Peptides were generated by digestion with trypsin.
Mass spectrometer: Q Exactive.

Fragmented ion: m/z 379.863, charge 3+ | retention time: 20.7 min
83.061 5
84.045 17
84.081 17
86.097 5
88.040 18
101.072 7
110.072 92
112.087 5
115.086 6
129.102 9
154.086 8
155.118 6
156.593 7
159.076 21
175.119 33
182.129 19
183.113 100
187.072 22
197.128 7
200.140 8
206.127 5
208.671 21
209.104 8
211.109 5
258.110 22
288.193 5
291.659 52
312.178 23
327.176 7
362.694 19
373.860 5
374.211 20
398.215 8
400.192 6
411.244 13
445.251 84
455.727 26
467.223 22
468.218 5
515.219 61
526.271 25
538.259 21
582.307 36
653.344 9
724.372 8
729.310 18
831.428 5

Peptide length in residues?
11 amino acid residues.

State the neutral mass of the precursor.
1136.567 Da = 3 × (m/z − 1.00728).

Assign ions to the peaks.
m/z 84.045: immonium Q-NH3
m/z 88.040: immonium D
m/z 101.072: a1
m/z 110.072: immonium H
m/z 112.087: immonium R-NH3
m/z 159.076: DA-CO internal
m/z 175.119: y1
m/z 187.072: DA internal
m/z 200.140: a2
m/z 209.104: AH internal
m/z 211.109: b2-NH3
m/z 258.110: DAA internal
m/z 291.659: y5²⁺
m/z 327.176: y6²⁺
m/z 362.694: y7²⁺
m/z 373.860: parent-H2O³⁺
m/z 374.211: y3
m/z 398.215: y8²⁺
m/z 445.251: y4
m/z 455.727: y9²⁺
m/z 467.223: b5-H2O
m/z 538.259: b6-H2O
m/z 582.307: y5
m/z 653.344: y6
m/z 724.372: y7

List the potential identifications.
1. QVDAAAHAQAR (99%)
Apparently also in the isolation window: RQDDVDVHR, 3+, precursor 380.52. Ions: y2 312.178, b3 400.192, y3 411.244, b4 515.219, y4 526.271, b6 729.310